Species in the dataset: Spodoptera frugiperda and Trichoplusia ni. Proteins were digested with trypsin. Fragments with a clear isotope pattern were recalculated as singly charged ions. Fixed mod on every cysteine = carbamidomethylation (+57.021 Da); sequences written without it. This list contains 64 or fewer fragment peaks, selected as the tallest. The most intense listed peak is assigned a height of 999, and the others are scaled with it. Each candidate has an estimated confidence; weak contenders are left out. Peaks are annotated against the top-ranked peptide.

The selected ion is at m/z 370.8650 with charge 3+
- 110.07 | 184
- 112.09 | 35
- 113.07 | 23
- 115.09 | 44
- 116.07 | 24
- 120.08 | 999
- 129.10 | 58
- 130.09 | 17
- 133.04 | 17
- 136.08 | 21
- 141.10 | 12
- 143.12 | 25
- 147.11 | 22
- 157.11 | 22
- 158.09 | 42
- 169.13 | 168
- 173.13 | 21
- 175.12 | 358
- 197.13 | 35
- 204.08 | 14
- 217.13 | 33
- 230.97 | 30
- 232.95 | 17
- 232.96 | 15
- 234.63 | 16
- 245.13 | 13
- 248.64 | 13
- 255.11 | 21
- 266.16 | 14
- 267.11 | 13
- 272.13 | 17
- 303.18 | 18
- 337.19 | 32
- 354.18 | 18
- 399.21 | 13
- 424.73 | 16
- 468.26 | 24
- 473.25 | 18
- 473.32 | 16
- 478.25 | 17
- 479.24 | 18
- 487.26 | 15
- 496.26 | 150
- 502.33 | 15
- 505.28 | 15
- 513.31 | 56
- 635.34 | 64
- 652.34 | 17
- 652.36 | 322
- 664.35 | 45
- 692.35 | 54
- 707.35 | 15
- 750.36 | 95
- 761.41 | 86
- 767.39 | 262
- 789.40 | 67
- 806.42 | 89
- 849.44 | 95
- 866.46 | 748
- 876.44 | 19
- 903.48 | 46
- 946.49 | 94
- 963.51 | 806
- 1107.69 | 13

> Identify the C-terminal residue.
R = arginine.

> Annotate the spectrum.
110.07,immonium H
112.09,immonium R-NH3
120.08,immonium F
157.11,y1-H2O
158.09,y1-NH3
169.13,internal PV-CO
175.12,y1
197.13,internal PV
217.13,a2
245.13,b2
248.64,y4++
272.13,internal DR
399.21,y3
424.73,y7-H2O++
468.26,internal PVDR
473.25,y8-H2O++
478.25,y4-H2O
479.24,y4-NH3
496.26,y4
635.34,y5-NH3
652.34,internal PVDRPS
652.36,y5
750.36,y6-NH3
767.39,y6
849.44,y7-NH3
866.46,y7
946.49,y8-NH3
963.51,y8

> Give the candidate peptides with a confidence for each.
FPVDRPSHR
Reliability: 0.99

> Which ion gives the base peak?
That peak, m/z 120.08, is immonium F: the immonium ion of phenylalanine.

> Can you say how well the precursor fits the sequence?
Referenced to the computed m/z of 370.8650, the error is +0.1 ppm.